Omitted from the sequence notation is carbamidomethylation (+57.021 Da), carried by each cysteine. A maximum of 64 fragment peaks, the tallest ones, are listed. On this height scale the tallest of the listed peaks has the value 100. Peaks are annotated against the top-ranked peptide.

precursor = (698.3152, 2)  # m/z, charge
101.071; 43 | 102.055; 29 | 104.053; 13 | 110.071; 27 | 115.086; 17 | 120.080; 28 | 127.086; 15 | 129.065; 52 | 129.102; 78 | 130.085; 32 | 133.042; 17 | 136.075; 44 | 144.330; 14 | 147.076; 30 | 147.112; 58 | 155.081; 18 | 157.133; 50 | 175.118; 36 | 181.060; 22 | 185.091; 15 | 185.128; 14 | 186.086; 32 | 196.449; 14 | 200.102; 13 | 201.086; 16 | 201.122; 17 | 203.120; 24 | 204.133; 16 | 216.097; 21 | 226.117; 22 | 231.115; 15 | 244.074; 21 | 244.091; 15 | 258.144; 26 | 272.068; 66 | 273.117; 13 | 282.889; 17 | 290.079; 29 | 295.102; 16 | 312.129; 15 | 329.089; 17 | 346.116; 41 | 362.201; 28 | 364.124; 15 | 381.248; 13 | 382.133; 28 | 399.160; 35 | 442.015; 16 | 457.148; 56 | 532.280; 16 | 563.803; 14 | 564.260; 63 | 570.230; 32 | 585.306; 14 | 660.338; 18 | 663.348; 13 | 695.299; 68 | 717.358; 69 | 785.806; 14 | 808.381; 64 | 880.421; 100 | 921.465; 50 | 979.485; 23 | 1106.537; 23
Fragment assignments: 147.112 -> y1+ | 362.201 -> y3+ | 564.260 -> y5+ | 695.299 -> y6+ | 808.381 -> y7+ | 921.465 -> y8+ | 1106.537 -> y10+ | 290.079 -> b2+ | 129.102 -> y1-H2O+ | 130.085 -> y1-NH3+ | 258.144 -> y2-NH3+ | 272.068 -> b2-H2O+ | 329.089 -> b3-H2O+ | 457.148 -> b4-H2O+ | 570.230 -> b5-H2O+ | 102.055 -> a1+ | 346.116 -> CGQ internal | 101.071 -> Q immonium | 104.053 -> M immonium | 133.042 -> C(cam) immonium
Proposed peptide: ECGQLLMSDSQK
How sure: confident
Mods: only the fixed ones
Calculated monoisotopic mass: 1394.6170 Da
Bond coverage: 7 of 11
Source protein: PHD finger protein 6 (PHF6, A0A671X141)
Location: 26-37
Protein's organism: Sparus aurata
Neutral mass: 1394.616 Da

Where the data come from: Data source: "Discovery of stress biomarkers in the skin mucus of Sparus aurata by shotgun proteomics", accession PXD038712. The sample under study is from Sparus aurata. Conditions of this sample: material: skin mucus; treatment: hypoxia. Proteins were subjected to digestion with trypsin. Data were collected on Q Exactive.